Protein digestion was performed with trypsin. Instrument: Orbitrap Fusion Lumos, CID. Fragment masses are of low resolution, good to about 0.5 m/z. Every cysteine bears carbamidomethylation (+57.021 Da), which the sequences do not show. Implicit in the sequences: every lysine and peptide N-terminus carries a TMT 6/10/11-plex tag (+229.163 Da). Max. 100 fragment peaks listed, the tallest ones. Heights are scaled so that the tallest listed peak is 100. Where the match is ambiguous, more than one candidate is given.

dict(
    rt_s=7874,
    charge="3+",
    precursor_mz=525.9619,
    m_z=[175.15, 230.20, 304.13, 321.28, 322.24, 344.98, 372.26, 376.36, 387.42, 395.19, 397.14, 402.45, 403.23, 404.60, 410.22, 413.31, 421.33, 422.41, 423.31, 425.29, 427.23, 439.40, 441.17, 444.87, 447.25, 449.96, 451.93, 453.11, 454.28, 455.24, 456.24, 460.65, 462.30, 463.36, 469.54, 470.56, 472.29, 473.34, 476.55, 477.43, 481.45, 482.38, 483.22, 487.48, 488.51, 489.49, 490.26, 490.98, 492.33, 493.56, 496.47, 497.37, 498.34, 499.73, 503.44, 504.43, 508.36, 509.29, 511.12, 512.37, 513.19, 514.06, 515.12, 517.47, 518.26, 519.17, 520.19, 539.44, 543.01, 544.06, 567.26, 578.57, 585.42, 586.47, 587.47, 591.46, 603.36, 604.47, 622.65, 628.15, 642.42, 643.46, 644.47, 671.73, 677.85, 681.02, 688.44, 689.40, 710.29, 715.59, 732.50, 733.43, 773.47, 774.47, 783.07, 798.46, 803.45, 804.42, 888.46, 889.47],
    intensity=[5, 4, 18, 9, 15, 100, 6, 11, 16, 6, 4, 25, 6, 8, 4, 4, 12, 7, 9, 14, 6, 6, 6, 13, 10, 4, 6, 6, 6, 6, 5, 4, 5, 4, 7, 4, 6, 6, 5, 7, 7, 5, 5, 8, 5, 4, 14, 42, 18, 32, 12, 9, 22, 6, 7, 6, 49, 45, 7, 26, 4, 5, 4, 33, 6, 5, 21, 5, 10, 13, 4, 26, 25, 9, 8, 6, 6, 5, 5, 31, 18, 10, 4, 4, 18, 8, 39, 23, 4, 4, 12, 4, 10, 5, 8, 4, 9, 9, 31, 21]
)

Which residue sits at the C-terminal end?
Arginine, symbol R.

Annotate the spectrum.
| m/z | ion |
|---|---|
| 175.15 | y1 |
| 322.24 | y2 |
| 421.33 | y3 |
| 492.33 | y4 |
| 591.46 | y5 |
| 688.44 | y6 |
| 344.98 | y6 2+ |
| 803.45 | y7 |
| 402.45 | y7 2+ |
| 496.47 | y9 2+ |
| 472.29 | b2 |
| 585.42 | b3 |
| 642.42 | b4 |
| 773.47 | b5 |
| 888.46 | b6 |
| 444.87 | b6 2+ |
| 493.56 | b7 2+ |
| 543.01 | b8 2+ |
| 578.57 | b9 2+ |
| 628.15 | b10 2+ |
| 520.19 | p-H2O 3+ |
| 586.47 | b3 13C |
| 689.40 | y6 13C |
| 774.47 | b5 13C |
| 889.47 | b6 13C |

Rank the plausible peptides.
ELIGMDPVAVFR
Posterior probability: 99%
Alternatives: none in contention

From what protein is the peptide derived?
Unconventional myosin-IXb (MYO9B, Q13459), residues 673 to 684.

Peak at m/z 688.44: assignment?
The m/z 688.44 peak is y6, meaning the last 6 residues (PVAVFR), charge 1+.

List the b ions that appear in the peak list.
b2, b3, b4, b5, b6, b7, b8, b9 and b10.